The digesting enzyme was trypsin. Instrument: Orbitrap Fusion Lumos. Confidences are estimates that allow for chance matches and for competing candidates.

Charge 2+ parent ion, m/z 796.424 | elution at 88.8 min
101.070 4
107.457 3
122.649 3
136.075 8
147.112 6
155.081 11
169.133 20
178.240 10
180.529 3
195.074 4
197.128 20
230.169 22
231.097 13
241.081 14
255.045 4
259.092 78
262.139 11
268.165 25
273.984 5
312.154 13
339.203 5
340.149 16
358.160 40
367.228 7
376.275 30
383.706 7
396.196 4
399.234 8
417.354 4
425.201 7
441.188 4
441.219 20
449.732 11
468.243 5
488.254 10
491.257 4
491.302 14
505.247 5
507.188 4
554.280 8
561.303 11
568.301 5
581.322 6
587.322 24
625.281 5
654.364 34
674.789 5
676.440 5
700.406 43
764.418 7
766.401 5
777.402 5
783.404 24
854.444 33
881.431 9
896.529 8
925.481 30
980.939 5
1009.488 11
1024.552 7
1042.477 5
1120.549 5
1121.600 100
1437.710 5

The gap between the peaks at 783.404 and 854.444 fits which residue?
Difference 71.040, in line with alanine (A) (residue mass 71.037).

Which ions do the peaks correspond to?
136.08	Y immonium
169.13	PV-CO internal
197.13	PV internal
230.17	whole tag
231.10	a2
241.08	b2-H2O
259.09	b2
268.17	PVA internal
339.20	PVAA internal
340.15	b3-H2O
358.16	b3
376.28	y1
468.24	PVAAE internal
491.30	y2
561.30	y8(2+)
568.30	b5
654.36	y3
783.40	y4
854.44	y5
925.48	y6
1024.55	y7
1121.60	y8

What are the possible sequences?
EEVIPVAAEYDK[TMT6plex]
Match confidence: high, 99%

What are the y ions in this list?
y1, y2, y3, y4, y5, y6, y7 and y8.

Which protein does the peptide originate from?
Medium-chain specific acyl-CoA dehydrogenase, mitochondrial (ALDH1A3, A0ABI7Y1A1), residues 118 to 129.